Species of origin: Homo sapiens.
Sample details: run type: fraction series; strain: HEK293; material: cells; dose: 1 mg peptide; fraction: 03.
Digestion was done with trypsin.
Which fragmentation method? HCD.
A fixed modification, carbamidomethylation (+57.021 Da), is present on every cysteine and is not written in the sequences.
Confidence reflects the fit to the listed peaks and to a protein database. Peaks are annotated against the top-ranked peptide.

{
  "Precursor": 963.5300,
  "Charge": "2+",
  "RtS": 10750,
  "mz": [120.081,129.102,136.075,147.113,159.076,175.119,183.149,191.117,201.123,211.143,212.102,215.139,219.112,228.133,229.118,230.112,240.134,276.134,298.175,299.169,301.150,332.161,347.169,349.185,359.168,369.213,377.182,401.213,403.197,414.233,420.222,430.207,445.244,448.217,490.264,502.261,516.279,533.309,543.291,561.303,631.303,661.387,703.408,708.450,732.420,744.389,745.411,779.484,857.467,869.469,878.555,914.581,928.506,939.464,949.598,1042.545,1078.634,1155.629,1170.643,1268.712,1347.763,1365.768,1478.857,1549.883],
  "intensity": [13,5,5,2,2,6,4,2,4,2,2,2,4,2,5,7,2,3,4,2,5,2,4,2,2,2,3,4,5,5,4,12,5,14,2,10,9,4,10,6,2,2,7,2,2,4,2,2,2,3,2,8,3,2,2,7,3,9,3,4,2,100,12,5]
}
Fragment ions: 175.119 = y1, 401.213 = y3, 502.261 = y4, 631.303 = y5, 744.389 = y6, 857.467 = y7, 928.506 = y8, 1042.545 = y9, 1155.629 = y10, 1268.712 = y11, 1365.768 = y12, 1478.857 = y13, 1549.883 = y14, 159.076 = b2, 230.112 = b3, 377.182 = b4, 448.217 = b5, 561.303 = b6, 1347.763 = y12-18, 212.102 = b3-18, 359.168 = b4-18, 430.207 = b5-18, 543.291 = b6-18, 349.185 = a4, 420.222 = a5, 533.309 = a6, 183.149 = int(LP-28), 191.117 = int(AF-28), 211.143 = int(LP), 219.112 = int(AF), 228.133 = int(LN), 276.134 = int(GAF), 299.169 = int(LNA), 347.169 = int(GAFA), 120.081 = F immonium
Plausible peptides: {"TGAFALPILNALLETPQ[Deamidated]R": "almost certain"}
PTMs: deamidation on Q17
Elemental formula: C88H144N22O26
Calculated monoisotopic mass: 1925.0622 Da
Precursor mass error: -8.7 ppm
Matched intensity: 73%
Protein: Probable ATP-dependent RNA helicase DDX47 (DDX47, Q9H0S4)
Protein positions: 75-92
Species: Homo sapiens
Measured neutral mass: 1925.045 Da
Order not fixed by the main ion series: T1-G2, P16-Q17